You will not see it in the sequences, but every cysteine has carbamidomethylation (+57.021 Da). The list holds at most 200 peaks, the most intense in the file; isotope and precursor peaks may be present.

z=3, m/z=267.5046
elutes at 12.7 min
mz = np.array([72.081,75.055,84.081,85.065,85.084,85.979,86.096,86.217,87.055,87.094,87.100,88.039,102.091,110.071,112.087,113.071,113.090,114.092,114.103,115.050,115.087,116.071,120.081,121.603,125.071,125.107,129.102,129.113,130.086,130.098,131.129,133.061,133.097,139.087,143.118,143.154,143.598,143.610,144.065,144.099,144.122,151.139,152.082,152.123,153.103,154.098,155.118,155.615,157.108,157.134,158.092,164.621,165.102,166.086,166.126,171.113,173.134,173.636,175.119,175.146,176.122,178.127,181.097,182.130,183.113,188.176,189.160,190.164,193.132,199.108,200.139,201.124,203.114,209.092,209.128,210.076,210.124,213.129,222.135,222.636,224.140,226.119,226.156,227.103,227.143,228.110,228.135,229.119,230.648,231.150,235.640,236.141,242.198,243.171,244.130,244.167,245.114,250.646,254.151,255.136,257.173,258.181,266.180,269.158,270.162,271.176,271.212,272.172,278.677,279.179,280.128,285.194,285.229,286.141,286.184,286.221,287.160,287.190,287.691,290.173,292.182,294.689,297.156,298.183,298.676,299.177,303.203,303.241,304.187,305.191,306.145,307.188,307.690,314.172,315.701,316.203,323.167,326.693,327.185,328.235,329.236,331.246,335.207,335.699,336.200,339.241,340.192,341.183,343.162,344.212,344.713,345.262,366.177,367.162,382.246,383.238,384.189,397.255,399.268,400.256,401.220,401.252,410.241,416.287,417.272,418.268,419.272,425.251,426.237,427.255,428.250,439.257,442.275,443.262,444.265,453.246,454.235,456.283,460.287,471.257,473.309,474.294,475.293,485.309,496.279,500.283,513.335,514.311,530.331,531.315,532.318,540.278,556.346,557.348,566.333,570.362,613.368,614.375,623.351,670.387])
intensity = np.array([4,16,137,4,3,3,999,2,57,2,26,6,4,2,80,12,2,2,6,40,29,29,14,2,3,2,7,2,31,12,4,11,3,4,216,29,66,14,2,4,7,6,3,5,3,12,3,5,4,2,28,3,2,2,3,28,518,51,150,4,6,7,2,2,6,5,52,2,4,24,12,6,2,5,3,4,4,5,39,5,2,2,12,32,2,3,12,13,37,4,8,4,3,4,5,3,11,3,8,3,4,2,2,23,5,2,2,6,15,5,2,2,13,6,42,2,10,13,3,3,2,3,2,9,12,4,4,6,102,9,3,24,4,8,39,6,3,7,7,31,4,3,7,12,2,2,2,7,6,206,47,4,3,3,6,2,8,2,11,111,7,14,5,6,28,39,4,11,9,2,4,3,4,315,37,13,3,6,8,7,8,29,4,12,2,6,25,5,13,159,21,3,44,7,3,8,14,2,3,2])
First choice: LGGIDK[Trimethyl]R
ID confidence: 90%
Also possible: none found
Molecular formula: C35H65N11O10 | Precursor mass error: +0.5 ppm | Intensity explained: 65% | Backbone bonds with an ion: 6 of 6 | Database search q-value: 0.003 | Protein: Elongation factor 1-alpha (TGME49_286420, A0A125YKL3)
Fragment assignments:
- 86.096: imm(L/I)
- 87.055: internal GG-CO
- 88.039: imm(D)
- 112.087: imm(R-NH3)
- 113.090: imm(R-NH3) 13C
- 115.050: internal GG
- 129.113: imm(R)
- 143.118: a2
- 153.103: b2-H2O
- 157.108: y1-H2O
- 158.092: y1-NH3
- 164.621: y2-NH3 2+
- 171.113: b2
- 173.134: y2 2+
- 173.636: y2 2+ 13C
- 175.119: y1
- 176.122: y1 13C
- 200.139: a3
- 201.124: internal ID-CO
- 210.124: b3-H2O
- 222.135: y3-NH3 2+
- 222.636: y3-NH3 2+ 13C
- 228.135: b3
- 229.119: internal ID
- 230.648: y3 2+
- 231.150: y3 2+ 13C
- 278.677: y4-NH3 2+
- 279.179: y4-NH3 2+ 13C
- 286.141: internal GID
- 307.188: y5-NH3 2+
- 307.690: y5-NH3 2+ 13C
- 315.701: y5 2+
- 316.203: y5 2+ 13C
- 328.235: y2-NH3
- 329.236: y2-NH3 13C
- 335.207: y6-H2O 2+
- 335.699: y6-NH3 2+
- 336.200: y6-NH3 2+ 13C
- 343.162: internal GGID
- 344.212: y6 2+
- 344.713: y6 2+ 13C
- 345.262: y2
- 442.275: y3-H2O
- 443.262: y3-NH3
- 444.265: y3-NH3 13C
- 456.283: internal GIDK[Trimethyl]
- 460.287: y3
- 556.346: y4-NH3
- 557.348: y4-NH3 13C
- 613.368: y5-NH3
- 614.375: y5-NH3 13C
- 670.387: y6-NH3

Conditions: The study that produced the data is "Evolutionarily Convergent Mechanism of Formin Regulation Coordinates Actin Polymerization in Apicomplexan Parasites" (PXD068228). The specimen is from Toxoplasma gondii ME49. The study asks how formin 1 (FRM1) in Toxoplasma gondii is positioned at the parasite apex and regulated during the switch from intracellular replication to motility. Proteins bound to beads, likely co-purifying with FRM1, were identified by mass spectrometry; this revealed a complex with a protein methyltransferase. Recorded for this sample: strain: ME49; extract: in-gel tryptic digest. The enzyme used for digestion was trypsin. Acquired on Orbitrap Eclipse.